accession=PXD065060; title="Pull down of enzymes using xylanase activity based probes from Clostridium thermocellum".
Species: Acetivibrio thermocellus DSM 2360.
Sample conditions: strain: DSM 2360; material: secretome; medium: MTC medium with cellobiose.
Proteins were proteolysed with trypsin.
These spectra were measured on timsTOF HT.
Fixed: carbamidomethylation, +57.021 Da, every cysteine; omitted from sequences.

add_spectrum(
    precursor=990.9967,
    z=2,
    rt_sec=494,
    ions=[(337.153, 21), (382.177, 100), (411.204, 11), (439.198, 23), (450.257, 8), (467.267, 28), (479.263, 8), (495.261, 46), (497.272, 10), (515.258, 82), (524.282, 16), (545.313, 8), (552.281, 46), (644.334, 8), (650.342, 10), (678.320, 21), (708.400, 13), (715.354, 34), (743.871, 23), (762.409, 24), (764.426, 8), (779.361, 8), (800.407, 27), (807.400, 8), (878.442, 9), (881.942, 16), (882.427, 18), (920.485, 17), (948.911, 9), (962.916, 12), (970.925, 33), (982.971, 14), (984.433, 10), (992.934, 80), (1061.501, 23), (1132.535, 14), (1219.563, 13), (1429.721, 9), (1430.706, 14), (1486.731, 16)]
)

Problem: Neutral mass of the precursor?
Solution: That works out to 1979.979 Da: (m/z − 1.00728) × 2.

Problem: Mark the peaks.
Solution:
- 515.258: y4
- 678.320: y5 +Y
- 779.361: y6 +T
- 1061.501: y9 +APN
- 1132.535: y10 +A
- 1219.563: y11 +S
- 1429.721: y13 +PI
- 715.354: y13 2+
- 1486.731: y14 +G
- 743.871: y14 2+
- 800.407: y15 2+ +I
- 881.942: y16 2+ +Y
- 382.177: b3 +FAY
- 495.261: b4 +I
- 552.281: b5 +G
- 762.409: b7 +PI
- 920.485: b9 +SA
- 467.267: a4

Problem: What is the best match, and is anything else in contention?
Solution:
1. FAYIGPISAAPNTYPNER: confident

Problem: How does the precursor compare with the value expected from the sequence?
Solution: The calculated m/z is 990.9943, so the error is +2.4 ppm.

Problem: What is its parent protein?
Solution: Endo-1,4-beta-xylanase Z (xynZ, P10478), residues 189 to 206.

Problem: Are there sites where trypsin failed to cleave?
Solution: The peptide contains none.